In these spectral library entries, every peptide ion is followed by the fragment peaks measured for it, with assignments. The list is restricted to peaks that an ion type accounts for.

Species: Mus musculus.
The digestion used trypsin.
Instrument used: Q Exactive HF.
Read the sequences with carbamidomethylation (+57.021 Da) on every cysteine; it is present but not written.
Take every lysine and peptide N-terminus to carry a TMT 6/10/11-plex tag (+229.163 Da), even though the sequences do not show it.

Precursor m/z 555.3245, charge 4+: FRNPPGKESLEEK
120.081,10 <imm. F>;
230.170,100 <tag ion>;
267.173,26 <b2++>;
324.195,16 <b3++>;
349.244,2 <a1+>;
376.275,40 <y1+>;
377.238,6 <b1+>;
462.275,5 <b8+++>;
487.307,5 <y2-H2O+>;
505.318,15 <y2+>;
512.339,4 <PGK internal>;
516.313,9 <b2-NH3+>;
524.639,3 <y10+++>;
533.340,7 <b2+>;
544.328,2 <GKE internal>;
616.350,5 <y3-H2O+>;
619.387,2 <a3+>;
630.356,21 <b3-NH3+>;
634.360,17 <y3+>;
647.383,7 <b3+>;
660.893,2 <y7++>;
728.412,2 <PGKES internal>;
736.423,2 <b9++>;
737.930,12 <y9++>;
747.444,2 <y4+>;
786.455,9 <y10++>;
834.475,6 <y5+>;
963.520,4 <y6+>
Estimated probability: 99%

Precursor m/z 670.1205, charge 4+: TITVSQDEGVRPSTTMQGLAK
143.118,11 <GL-CO internal>;
157.097,4 <GV internal>;
158.092,2 <QG-CO internal>;
169.061,2 <EG-H2O internal>;
171.113,4 <GL internal>;
185.092,4 <PS internal>;
186.087,6 <QG internal>;
187.071,2 <EG internal>;
216.098,5 <SQ internal>;
230.170,47 <tag ion>;
244.093,2 <QD internal>;
245.077,1 <DE internal>;
260.106,2 <MQ internal>;
299.171,2 <QGL internal>;
303.222,4 <a1+>;
313.198,2 <GVR internal>;
331.124,4 <SQD internal>;
331.218,20 <b1+>;
376.275,58 <y1+>;
416.307,7 <a2+>;
426.291,2 <b2-H2O+>;
442.241,2 <EGVR internal>;
444.302,23 <b2+>;
447.313,100 <y2+>;
517.354,2 <a3+>;
527.339,15 <b3-H2O+>;
545.349,34 <b3+>;
560.396,12 <y3+>;
600.391,2 <y4-NH3+>;
616.421,2 <a4+>;
617.418,44 <y4+>;
626.408,8 <b4-H2O+>;
644.418,20 <b4+>;
708.388,10 <b11++>;
713.439,4 <b5-H2O+>;
728.450,8 <y5-NH3+>;
731.449,8 <b5+>;
745.477,4 <y5+>;
800.425,6 <b13++>;
841.947,2 <b14-H2O++>;
842.448,5 <b14-NH3++>;
850.952,4 <b14++>;
859.512,1 <b6+>;
892.473,12 <b15-H2O++>;
901.478,9 <b15++>;
901.979,11 <b15++ isotope>;
958.484,2 <b16-NH3++>;
966.998,4 <b16++>;
967.499,5 <b16++ isotope>;
974.534,11 <b7+>;
1017.531,4 <y17++>;
1031.027,2 <b17++>;
1031.526,5 <b17++ isotope>;
1059.535,6 <b18++>;
1103.578,2 <b8+>;
1160.599,2 <b9+>;
1259.662,2 <b10+>
Estimated probability: 99%